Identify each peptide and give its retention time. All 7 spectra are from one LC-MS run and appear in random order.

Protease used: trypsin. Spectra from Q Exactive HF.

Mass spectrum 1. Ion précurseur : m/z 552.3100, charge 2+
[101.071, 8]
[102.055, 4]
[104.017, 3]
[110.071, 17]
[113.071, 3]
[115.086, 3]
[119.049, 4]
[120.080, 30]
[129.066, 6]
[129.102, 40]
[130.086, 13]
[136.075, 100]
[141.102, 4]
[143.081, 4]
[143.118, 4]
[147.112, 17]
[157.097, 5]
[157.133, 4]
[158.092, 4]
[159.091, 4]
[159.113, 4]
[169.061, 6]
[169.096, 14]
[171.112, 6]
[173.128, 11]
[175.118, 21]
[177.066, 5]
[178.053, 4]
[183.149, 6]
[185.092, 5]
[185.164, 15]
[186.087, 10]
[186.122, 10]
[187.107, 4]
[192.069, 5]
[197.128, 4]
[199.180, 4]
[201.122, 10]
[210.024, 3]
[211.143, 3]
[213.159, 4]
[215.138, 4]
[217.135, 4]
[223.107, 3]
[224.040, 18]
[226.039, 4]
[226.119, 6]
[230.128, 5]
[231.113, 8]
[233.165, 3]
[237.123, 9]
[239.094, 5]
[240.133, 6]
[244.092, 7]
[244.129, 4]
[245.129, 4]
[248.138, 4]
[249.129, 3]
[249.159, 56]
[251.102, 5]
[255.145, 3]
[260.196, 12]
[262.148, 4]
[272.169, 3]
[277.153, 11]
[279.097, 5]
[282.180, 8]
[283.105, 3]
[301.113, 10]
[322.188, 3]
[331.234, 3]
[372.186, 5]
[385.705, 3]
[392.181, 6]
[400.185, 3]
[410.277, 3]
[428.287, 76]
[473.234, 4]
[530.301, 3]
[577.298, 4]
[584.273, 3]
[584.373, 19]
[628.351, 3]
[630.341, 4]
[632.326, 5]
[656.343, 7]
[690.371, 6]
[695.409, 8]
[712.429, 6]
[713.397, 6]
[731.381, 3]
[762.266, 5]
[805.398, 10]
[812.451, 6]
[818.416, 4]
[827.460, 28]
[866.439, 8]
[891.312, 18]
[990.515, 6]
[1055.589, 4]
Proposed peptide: LYDQGVPALK [very strong, 99%]
Fragment matches:
mz,ion
147.112,y1
260.196,y2
331.234,y3
428.287,y4
584.373,y6
712.429,y7
827.460,y8
990.515,y9
277.153,b2
392.181,b3
129.102,y1-H2O
130.086,y1-NH3
410.277,y4-H2O
695.409,y7-NH3
249.159,a2
282.180,internal PAL
301.113,internal DQG
400.185,internal DQGV
101.071,immonium Q
136.075,immonium Y
RT: 33.0 min

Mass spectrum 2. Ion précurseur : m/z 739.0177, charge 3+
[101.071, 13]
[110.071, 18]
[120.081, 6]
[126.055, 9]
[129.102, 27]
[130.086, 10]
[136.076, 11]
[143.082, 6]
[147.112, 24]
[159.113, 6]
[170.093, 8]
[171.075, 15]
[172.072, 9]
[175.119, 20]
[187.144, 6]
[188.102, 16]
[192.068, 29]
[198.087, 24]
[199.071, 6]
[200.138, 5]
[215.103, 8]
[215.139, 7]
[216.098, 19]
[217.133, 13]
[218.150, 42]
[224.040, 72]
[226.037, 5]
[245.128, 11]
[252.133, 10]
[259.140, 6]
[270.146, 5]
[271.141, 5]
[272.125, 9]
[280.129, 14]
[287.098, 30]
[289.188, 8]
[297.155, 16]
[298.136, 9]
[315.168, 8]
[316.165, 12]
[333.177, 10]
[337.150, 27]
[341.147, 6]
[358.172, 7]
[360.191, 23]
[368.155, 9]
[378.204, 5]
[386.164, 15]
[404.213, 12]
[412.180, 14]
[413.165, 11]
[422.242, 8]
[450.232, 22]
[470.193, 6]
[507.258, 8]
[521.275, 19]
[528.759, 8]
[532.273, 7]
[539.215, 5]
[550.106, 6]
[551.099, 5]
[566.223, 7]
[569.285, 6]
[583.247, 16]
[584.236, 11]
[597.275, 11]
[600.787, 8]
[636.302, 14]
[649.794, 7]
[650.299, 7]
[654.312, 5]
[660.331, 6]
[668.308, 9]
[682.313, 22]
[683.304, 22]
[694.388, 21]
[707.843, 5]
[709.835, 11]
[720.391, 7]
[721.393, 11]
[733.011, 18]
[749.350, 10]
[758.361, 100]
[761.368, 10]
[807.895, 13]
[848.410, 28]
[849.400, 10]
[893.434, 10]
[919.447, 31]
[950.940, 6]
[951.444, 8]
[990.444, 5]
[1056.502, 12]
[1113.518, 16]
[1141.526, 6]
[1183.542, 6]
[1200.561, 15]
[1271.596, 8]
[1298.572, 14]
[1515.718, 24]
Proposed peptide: QSVDGNVPFASGHASTQQADAK [very strong, 99%]
Fragment matches:
mz,ion
147.112,y1
218.150,y2
333.177,y3
404.213,y4
532.273,y5
660.331,y6
848.410,y8
919.447,y9
1056.502,y10
528.759,y10^2
1113.518,y11
1200.561,y12
600.787,y12^2
1271.596,y13
636.302,y13^2
709.835,y14^2
1515.718,y15
758.361,y15^2
807.895,y16^2
893.434,y18^2
950.940,y19^2
216.098,b2
315.168,b3
129.102,y1-H2O
130.086,y1-NH3
200.138,y2-H2O
1183.542,y12-NH3
749.350,y15-H2O^2
198.087,b2-H2O
199.071,b2-NH3
297.155,b3-H2O
298.136,b3-NH3
412.180,b4-H2O
413.165,b4-NH3
470.193,b5-NH3
583.247,b6-H2O
584.236,b6-NH3
682.313,b7-H2O
683.304,b7-NH3
1141.526,b12-H2O
990.444,b20-H2O^2
101.071,a1
188.102,a2
733.011,parent-H2O^3
172.072,internal GN
215.103,internal VD
217.133,internal PF-CO
245.128,internal PF
271.141,internal GNV
272.125,internal VDG
287.098,internal DGN
316.165,internal PFA
358.172,internal TQQ
386.164,internal VDGN
597.275,internal PFASGH
110.071,immonium H
120.081,immonium F
951.444,y19^2 isotope
RT: 26.1 min

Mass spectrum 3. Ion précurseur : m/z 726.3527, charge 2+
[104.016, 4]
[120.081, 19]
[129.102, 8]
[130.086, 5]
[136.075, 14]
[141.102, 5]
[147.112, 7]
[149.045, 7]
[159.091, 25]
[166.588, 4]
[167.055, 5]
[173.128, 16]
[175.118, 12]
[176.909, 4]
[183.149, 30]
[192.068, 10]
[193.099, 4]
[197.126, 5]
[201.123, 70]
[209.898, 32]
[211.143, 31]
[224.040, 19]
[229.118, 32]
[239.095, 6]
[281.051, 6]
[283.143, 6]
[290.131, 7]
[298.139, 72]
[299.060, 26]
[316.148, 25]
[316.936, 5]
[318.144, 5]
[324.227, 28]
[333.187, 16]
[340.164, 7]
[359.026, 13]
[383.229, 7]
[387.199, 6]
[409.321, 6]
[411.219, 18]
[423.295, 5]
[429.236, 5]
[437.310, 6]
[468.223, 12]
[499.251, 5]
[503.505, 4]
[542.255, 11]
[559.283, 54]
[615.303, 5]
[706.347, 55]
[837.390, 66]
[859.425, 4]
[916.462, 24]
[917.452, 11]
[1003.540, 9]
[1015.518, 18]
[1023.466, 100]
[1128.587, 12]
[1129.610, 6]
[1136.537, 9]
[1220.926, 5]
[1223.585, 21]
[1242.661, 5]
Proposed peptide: DISIWMFPEGTR [very strong, 99%]
Fragment matches:
mz,ion
175.118,y1
333.187,y3
559.283,y5
706.347,y6
837.390,y7
1023.466,y8
1136.537,y9
1223.585,y10
229.118,b2
316.148,b3
429.236,b4
615.303,b5
542.255,y5-NH3
298.139,b3-H2O
411.219,b4-H2O
201.123,a2
387.199,internal SIW
120.081,immonium F
159.091,immonium W
RT: 57.4 min

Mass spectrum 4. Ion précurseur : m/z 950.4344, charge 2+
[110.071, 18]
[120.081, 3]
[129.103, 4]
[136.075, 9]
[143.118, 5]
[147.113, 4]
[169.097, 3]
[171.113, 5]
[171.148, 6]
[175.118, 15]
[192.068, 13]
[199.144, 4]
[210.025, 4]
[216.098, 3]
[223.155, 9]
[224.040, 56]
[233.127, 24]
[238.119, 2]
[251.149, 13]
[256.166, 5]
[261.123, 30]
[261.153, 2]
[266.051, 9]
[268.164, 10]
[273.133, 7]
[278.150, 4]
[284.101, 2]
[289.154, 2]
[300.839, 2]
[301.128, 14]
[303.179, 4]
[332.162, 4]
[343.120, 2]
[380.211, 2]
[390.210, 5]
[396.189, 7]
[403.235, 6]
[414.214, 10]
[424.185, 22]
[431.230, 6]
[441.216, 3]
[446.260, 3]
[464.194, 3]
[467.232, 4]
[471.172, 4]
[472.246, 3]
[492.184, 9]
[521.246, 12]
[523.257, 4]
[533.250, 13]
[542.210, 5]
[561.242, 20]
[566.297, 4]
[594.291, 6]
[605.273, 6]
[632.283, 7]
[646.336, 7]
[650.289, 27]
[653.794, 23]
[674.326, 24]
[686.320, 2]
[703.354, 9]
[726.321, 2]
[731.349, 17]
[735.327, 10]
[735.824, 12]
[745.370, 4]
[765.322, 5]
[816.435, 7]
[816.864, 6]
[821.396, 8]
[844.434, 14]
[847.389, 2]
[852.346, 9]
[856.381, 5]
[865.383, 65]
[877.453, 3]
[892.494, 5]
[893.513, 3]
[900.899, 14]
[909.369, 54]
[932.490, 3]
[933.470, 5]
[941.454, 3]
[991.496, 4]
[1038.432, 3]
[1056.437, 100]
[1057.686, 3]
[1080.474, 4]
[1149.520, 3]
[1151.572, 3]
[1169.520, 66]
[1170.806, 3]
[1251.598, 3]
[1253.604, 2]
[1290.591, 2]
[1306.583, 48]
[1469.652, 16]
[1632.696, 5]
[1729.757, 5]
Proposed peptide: VAPYYHLFGSDEMSQR [very strong, 99%]
Fragment matches:
mz,ion
175.118,y1
303.179,y2
390.210,y3
521.246,y4
650.289,y5
765.322,y6
852.346,y7
909.369,y8
1056.437,y9
1169.520,y10
1306.583,y11
653.794,y11^2
1469.652,y12
735.327,y12^2
1632.696,y13
816.864,y13^2
1729.757,y14
865.383,y14^2
900.899,y15^2
171.113,b2
268.164,b3
431.230,b4
594.291,b5
731.349,b6
844.434,b7
991.496,b8
632.283,y5-H2O
1038.432,y9-H2O
726.321,y12-H2O^2
856.381,y14-H2O^2
143.118,a2
403.235,a4
566.297,a5
703.354,a6
816.435,a7
169.097,internal AP
216.098,internal SQ
223.155,internal HL-CO
233.127,internal PY-CO
251.149,internal HL
261.123,internal PY
273.133,internal YH-CO
301.128,internal YH
332.162,internal APY
414.214,internal YHL
424.185,internal PYY
464.194,internal YYH
561.242,internal PYYH
674.326,internal PYYHL
821.396,internal PYYHLF
110.071,immonium H
120.081,immonium F
136.075,immonium Y
735.824,y12^2 isotope
RT: 40.6 min

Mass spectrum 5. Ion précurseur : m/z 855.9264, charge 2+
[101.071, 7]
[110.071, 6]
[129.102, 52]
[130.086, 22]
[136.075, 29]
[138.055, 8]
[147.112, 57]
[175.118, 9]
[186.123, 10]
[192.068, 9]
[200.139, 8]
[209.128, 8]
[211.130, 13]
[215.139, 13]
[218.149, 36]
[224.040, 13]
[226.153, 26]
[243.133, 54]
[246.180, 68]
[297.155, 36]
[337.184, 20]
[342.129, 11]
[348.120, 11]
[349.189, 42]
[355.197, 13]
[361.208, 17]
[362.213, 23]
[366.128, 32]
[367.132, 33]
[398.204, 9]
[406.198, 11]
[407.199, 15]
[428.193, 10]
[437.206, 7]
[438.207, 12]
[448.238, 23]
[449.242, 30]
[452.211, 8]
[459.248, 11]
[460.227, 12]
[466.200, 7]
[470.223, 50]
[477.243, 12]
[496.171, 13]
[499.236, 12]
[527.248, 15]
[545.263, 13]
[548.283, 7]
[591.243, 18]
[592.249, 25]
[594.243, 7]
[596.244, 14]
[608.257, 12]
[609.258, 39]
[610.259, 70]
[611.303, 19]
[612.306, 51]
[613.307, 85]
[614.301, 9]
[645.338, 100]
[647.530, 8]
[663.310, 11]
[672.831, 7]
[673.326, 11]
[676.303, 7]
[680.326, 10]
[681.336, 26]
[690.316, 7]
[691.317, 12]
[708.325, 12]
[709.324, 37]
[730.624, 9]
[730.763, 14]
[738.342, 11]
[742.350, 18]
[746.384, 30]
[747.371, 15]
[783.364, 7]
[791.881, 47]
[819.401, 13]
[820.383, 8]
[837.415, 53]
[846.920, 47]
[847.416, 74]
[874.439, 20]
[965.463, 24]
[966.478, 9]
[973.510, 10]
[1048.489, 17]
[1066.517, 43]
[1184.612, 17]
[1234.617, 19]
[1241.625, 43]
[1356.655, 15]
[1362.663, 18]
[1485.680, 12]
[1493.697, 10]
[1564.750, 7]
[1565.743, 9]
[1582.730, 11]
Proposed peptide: KPEDGPNVQTPAQMAK [very strong, 99%]
Fragment matches:
mz,ion
147.112,y1
218.149,y2
349.189,y3
477.243,y4
548.283,y5
645.338,y6
746.384,y7
874.439,y8
973.510,y9
1184.612,y11
1241.625,y12
1356.655,y13
1485.680,y14
1582.730,y15
791.881,y15^2
226.153,b2
355.197,b3
470.223,b4
527.248,b5
738.342,b7
837.415,b8
965.463,b9
1066.517,b10
1234.617,b12
1362.663,b13
1493.697,b14
1564.750,b15
129.102,y1-H2O
130.086,y1-NH3
200.139,y2-H2O
460.227,y4-NH3
612.306,y12-H2O^2
1565.743,y15-NH3
783.364,y15-NH3^2
209.128,b2-NH3
337.184,b3-H2O
452.211,b4-H2O
819.401,b8-H2O
820.383,b8-NH3
1048.489,b10-H2O
672.831,b13-H2O^2
673.326,b13-NH3^2
846.920,parent-H2O^2
847.416,parent-NH3^2
297.155,internal PAQ
342.129,internal PED
398.204,internal QTPA
428.193,internal PAQM
499.236,internal PAQMA
101.071,immonium Q
RT: 22.9 min

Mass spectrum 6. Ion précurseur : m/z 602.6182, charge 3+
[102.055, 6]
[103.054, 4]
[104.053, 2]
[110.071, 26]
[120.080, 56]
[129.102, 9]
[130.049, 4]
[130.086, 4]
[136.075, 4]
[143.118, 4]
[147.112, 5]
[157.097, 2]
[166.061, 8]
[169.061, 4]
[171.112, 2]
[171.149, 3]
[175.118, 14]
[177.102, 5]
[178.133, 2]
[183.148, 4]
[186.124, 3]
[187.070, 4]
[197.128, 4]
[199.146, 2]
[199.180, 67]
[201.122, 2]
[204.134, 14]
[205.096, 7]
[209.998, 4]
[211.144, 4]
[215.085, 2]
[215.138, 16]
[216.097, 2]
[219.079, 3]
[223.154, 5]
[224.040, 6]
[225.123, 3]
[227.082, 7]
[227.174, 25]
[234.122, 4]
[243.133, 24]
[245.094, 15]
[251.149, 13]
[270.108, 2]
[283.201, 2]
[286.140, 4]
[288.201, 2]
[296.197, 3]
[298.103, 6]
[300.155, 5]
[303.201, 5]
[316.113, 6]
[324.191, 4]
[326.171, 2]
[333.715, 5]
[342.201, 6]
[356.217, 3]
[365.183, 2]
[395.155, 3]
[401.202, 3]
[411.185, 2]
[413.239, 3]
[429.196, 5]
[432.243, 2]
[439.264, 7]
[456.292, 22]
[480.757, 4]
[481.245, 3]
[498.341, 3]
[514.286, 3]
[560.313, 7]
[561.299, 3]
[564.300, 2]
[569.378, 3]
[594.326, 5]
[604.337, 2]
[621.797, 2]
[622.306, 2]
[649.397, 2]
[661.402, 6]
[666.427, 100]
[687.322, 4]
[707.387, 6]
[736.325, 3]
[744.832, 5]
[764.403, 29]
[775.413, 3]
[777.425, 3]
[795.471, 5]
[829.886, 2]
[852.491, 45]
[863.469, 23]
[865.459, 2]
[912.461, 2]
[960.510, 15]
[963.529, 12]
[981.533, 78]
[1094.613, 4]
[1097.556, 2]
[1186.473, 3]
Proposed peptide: FGIDMNTDHTLEEVGK [very strong, 99%]
Fragment matches:
mz,ion
147.112,y1
204.134,y2
303.201,y3
432.243,y4
775.413,y7
621.797,y11^2
687.322,y12^2
744.832,y13^2
829.886,y15^2
205.096,b2
129.102,y1-H2O
130.086,y1-NH3
186.124,y2-H2O
736.325,y13-NH3^2
177.102,a2
102.055,immonium E
104.053,immonium M
110.071,immonium H
120.080,immonium F
Apparently also in the isolation window: ELVVGFGTQVR (2+, m/z 602.84): y1 175.118, b2 243.133, b3 342.201, y5 560.313, y7 764.403, y8 863.469
RT: 40.0 min

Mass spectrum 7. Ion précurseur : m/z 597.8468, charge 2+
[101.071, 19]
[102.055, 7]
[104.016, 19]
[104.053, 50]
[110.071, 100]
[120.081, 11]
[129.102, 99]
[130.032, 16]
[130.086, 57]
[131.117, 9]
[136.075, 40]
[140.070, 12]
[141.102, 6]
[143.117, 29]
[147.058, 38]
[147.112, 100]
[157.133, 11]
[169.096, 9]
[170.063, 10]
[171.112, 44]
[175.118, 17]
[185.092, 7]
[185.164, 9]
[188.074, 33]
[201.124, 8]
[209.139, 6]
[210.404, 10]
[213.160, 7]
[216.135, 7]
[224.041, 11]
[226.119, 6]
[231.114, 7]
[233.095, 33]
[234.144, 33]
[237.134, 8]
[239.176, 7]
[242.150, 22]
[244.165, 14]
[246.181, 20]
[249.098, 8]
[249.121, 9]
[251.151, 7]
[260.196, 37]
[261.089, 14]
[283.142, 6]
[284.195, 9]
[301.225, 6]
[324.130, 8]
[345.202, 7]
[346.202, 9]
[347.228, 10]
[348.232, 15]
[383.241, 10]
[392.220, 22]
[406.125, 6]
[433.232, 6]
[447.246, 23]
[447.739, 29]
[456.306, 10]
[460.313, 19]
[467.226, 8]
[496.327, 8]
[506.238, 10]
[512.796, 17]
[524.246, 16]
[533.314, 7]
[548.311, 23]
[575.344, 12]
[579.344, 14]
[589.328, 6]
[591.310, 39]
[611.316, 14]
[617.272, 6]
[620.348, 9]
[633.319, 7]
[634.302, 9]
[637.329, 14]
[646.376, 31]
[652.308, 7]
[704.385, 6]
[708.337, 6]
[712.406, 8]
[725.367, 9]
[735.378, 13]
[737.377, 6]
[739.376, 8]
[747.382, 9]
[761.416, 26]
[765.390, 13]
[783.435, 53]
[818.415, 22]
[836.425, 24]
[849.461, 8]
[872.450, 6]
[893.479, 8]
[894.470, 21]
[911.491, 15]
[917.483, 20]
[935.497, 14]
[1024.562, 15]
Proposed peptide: VAIQHADTVIK [very strong, 99%]
Fragment matches:
mz,ion
147.112,y1
260.196,y2
460.313,y4
575.344,y5
646.376,y6
783.435,y7
392.220,y7^2
911.491,y8
512.796,y9^2
548.311,y10^2
171.112,b2
284.195,b3
620.348,b6
735.378,b7
836.425,b8
935.497,b9
129.102,y1-H2O
130.086,y1-NH3
893.479,y8-H2O
894.470,y8-NH3
447.246,y8-H2O^2
447.739,y8-NH3^2
818.415,b8-H2O
917.483,b9-H2O
143.117,a2
589.328,parent-NH3^2
185.164,internal VI-CO
201.124,internal TV
213.160,internal VI
242.150,internal IQ
324.130,internal HAD
101.071,immonium Q
110.071,immonium H
RT: 23.0 min